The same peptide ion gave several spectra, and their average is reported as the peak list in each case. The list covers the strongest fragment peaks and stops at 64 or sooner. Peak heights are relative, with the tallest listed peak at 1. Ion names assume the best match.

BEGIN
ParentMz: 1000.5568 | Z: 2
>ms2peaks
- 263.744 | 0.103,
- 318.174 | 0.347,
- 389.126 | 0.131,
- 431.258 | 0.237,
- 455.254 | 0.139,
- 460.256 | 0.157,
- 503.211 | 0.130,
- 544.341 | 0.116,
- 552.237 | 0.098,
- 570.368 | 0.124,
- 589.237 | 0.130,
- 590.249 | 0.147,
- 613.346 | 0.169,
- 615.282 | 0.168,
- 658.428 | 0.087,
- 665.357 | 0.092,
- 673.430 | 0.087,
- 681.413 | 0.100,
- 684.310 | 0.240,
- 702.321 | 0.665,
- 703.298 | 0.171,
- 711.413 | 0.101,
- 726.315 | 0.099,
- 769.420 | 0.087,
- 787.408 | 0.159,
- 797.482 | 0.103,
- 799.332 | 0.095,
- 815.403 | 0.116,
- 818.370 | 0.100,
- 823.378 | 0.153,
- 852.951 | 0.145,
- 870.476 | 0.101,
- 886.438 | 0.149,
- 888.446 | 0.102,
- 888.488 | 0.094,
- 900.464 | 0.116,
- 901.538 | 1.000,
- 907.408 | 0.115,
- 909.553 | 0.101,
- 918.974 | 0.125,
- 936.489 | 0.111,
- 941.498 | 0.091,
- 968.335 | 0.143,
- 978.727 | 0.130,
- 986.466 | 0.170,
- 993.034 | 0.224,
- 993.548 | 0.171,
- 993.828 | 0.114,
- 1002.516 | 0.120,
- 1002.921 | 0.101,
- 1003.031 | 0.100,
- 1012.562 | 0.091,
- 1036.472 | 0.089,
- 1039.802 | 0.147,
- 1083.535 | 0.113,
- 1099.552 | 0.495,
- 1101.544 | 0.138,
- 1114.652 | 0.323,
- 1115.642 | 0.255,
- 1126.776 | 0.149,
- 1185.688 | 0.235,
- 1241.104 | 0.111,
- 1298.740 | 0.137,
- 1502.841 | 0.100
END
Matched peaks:
| m/z | ion |
|---|---|
| 318.174 | y3 +GNK |
| 431.258 | y4 +L |
| 544.341 | y5 +I |
| 901.538 | y8 +PFL |
| 1114.652 | y10 +NV |
| 1185.688 | y11 +A |
| 615.282 | b6 |
| 702.321 | b7 +S |
| 815.403 | b8 +L |
| 886.438 | b9 +A |
| 1099.552 | b11 +NV |
| 684.310 | b7-H2O |
| 787.408 | a8 |
| 1115.642 | y10+i |
Leading candidate: ALLSDDSLANVPFLILGNK (probable)
Intensity explained: 43%; Order not shown by the fragments: A1-D6, N10-V11, P12-L14, G17-K19

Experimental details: Source organism: Zea mays. The spectra were recorded with CID fragmentation.